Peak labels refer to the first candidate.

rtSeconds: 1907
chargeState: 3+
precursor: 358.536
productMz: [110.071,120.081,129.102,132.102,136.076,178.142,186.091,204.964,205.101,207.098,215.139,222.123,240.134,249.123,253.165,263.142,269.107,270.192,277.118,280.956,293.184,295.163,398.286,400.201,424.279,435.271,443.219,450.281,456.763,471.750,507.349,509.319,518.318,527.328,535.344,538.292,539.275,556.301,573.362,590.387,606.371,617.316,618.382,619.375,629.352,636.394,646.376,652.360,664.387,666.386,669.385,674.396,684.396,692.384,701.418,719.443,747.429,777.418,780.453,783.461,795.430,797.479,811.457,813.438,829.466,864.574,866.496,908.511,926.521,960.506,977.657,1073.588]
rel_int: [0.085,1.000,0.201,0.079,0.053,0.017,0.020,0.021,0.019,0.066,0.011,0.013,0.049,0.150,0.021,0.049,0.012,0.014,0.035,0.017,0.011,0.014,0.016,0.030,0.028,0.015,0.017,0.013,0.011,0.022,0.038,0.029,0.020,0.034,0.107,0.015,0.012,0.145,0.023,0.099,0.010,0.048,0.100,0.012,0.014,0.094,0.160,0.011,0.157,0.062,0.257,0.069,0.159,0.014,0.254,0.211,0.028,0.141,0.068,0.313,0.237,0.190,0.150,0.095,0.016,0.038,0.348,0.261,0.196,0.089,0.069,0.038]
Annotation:
- 132.102: y1+ +L
- 263.142: y2+ +M
- 400.201: y3+ +H
- 556.301: y4+ +R
- 669.385: y5+ +L
- 797.479: y6+ +K
- 926.521: y7+ +E
- 277.118: b2+ +FE
- 674.396: b5+ +KLR
- 811.457: b6+ +H
- 471.750: b7++ +M
- 538.292: y4-H2O+
- 539.275: y4-NH3+
- 652.360: y5-NH3+
- 780.453: y6-NH3+
- 908.511: y7-H2O+
- 249.123: a2+
- 783.461: a6+
- 1073.588: precursor+
- 269.107: internal HM
- 270.192: internal LR
- 398.286: internal KLR
- 527.328: internal EKLR
- 535.344: internal KLRH
- 110.071: imm. H
- 120.081: imm. F
Interpretation: FEKLRHML
Assignment confidence: very high, 99%
Modifications: none; Chemical formula: C49H80N14O11S; Calculated mass: 1072.5852 Da; Share of listed intensity explained: 51%; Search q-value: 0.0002; Protein: E3 ubiquitin-protein ligase HUWE1 (HUWE1, Q7Z6Z7); Protein's organism: Homo sapiens; Residues the ladder does not order: none

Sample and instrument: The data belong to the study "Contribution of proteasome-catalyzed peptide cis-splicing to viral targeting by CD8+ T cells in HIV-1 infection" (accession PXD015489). The sample comes from Homo sapiens. Recorded for this sample: strain: C8166; material: T cell line cells; treatment: uninfected; extract: HLA class I-bound peptides (W6/32 immunoprecipitation). Enzyme: none (no digestion step). Note that the instrument was Orbitrap Fusion Lumos.